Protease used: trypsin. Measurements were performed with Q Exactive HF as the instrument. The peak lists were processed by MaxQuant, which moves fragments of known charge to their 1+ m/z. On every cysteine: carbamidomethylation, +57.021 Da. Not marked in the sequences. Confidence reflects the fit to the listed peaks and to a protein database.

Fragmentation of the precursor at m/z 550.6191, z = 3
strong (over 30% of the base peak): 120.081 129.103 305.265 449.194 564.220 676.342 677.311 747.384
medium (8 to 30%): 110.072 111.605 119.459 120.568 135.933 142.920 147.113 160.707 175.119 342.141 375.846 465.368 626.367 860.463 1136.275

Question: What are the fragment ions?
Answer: imm. F 120.081 | y1 175.119 | y4 449.194 | y5 564.220 | b6 676.342 | y6 677.311 | b7 747.384 | b8 860.463

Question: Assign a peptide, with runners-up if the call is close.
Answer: RVFTGDALLIDGCGR
Confidence: very strong, 99%